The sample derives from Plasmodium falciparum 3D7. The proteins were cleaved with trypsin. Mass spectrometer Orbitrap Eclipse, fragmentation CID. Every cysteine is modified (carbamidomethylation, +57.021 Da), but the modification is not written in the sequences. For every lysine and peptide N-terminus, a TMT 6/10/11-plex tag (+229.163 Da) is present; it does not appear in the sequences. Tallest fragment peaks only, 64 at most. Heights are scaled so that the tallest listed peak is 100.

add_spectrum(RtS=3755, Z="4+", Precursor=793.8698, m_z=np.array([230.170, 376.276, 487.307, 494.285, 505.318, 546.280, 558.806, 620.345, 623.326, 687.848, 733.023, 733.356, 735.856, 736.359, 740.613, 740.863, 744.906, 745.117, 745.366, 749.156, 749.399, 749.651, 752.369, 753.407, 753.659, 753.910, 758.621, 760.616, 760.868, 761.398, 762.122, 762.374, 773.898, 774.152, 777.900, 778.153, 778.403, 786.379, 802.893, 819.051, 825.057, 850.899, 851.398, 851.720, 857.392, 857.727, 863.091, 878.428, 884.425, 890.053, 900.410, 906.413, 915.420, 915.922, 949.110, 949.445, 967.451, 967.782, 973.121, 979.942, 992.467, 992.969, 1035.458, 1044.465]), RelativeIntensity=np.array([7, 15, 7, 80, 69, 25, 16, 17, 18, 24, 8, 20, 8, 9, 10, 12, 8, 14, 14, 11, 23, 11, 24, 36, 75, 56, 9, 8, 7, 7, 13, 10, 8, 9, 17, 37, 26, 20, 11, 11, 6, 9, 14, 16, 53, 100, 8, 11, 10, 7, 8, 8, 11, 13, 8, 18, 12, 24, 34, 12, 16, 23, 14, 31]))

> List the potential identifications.
* GNNKDEEEETYFS[Phospho]GREEDEK | near certain

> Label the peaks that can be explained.
b5^2 (494.285), y2 (505.318), y15-98^2 (1044.465), y7^2 (546.280), b8^2 (687.848), b9^2 (752.369), b13-98^2 isotope (992.969), y11-98^2 (786.379), b7^2 (623.326), b12-17^2 (949.445), y3 (620.345), b6^2 (558.806), b13-98^2 (992.467), y1 (376.276), y12-98^2 isotope (851.398), y13-98^2 isotope (915.922), y14-98^2 (979.942), b10^2 (802.893), y5 (878.428), y13-98^2 (915.420), b11^2 (884.425), y12-98^2 (850.899), y10-98^2 isotope (736.359), y10-98^2 (735.856), b18^3 (890.053), y2-18 (487.307), cleaved tag (230.170)

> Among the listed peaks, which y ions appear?
y1, y2, y3, y5 and y7.

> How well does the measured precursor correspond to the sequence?
Expected m/z 793.8695; deviation +0.3 ppm.

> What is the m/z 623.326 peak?
m/z 623.326 is b7^2: the first 7 residues (GNNKDEE), charge 2+.

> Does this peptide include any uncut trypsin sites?
The sequence shows 2: after K4 and R15.